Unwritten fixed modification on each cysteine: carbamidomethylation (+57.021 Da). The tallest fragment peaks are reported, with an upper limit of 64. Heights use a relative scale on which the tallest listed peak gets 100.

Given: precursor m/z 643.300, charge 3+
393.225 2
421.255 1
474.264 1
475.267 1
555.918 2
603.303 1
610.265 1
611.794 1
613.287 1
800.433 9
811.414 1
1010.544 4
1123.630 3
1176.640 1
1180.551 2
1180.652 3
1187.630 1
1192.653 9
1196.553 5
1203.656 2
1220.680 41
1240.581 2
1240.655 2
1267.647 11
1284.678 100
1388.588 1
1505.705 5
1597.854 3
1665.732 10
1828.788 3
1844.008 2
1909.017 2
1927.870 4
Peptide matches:
1) VYCGAGVQKEHEEYMK [0.60]
2) something else [0.40]
Neutral mass: 1926.878 Da
Labelled peaks: y13 = 1505.705, y14 = 1665.732, y14^3+ = 555.918, y15 = 1828.788, p = 1927.870

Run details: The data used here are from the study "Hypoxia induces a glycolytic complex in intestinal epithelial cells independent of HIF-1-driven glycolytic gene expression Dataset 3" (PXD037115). Species sampled: Homo sapiens. Recorded for this sample: strain: Caco-2; material: cells. Protein cleavage by trypsin. Spectra from Q Exactive. Peaks come from MaxQuant's processed lists, in which most multiply charged fragments are given as 1+.